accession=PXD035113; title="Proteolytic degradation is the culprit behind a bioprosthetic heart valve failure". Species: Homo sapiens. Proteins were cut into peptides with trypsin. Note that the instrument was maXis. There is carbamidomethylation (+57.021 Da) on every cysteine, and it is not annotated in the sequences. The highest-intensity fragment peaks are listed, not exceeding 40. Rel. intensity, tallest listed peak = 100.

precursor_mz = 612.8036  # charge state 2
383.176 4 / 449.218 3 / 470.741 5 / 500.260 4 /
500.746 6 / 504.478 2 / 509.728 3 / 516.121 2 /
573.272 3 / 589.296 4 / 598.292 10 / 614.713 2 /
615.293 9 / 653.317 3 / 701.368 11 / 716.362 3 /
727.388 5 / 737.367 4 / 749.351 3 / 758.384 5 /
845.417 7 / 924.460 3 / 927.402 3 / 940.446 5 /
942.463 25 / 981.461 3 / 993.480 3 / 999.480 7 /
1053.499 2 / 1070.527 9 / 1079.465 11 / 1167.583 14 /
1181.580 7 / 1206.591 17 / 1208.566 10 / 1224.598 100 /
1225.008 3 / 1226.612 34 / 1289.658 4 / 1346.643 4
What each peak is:
y7 701.37
y8 758.38
y9 845.42
y10 942.46
y11 999.48
y12 1070.53
y13 1167.58
b10 749.35
y10-H2O 924.46
y11-H2O 981.46
y12-NH3 1053.50
b6-H2O 449.22
p 1224.60
Ranked matches:
1. GPAGPSGPAGKDGR[Deamidated] (0.85)
Mods: citrullination on R14
Elemental formula: C50H81N17O19
Calculated monoisotopic mass: 1223.5895 Da
Intensity explained: 53%
Cleavages seen: 8 of 13
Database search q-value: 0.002
Precursor neutral mass: 1223.593 Da
Residues whose order the peaks leave open: P8-G10, K11-R14